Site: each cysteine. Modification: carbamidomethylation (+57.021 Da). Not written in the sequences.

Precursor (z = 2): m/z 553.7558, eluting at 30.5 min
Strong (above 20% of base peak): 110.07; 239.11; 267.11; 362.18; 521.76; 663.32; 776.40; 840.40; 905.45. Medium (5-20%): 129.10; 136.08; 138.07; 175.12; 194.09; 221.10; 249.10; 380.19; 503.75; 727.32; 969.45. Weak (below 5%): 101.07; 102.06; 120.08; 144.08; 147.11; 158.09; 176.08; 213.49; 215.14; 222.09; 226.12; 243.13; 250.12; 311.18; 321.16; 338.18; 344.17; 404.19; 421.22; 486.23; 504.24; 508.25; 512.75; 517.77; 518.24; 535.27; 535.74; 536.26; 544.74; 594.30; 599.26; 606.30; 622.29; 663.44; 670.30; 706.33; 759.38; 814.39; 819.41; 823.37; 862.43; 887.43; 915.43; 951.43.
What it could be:
#1 HELGANM(ox)YR (99%)
Bond coverage: 8 of 8
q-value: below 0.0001
Organism: Mus musculus
Observed mass: 1105.497 Da
Ions assigned:
* 102.06 = imm E
* 110.07 = imm H
* 136.08 = imm Y
* 158.09 = y1-NH3
* 175.12 = y1
* 215.14 = int(EL-CO)
* 239.11 = a2
* 243.13 = int(EL)
* 249.10 = b2-H2O
* 267.11 = b2
* 321.16 = y2-NH3
* 338.18 = y2
* 362.18 = b3-H2O
* 380.19 = b3
* 421.22 = y3-CH4SO
* 508.25 = b5
* 521.76 = precursor-CH4SO++
* 544.74 = precursor-H2O++
* 594.30 = a6
* 599.26 = y4
* 606.30 = y5-CH4SO
* 622.29 = b6
* 663.32 = y6-CH4SO
* 670.30 = y5
* 727.32 = y6
* 776.40 = y7-CH4SO
* 823.37 = y7-NH3
* 840.40 = y7
* 905.45 = y8-CH4SO
* 951.43 = y8-H2O
* 969.45 = y8

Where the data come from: Material from Mus musculus was analysed. Cleavage enzyme: trypsin.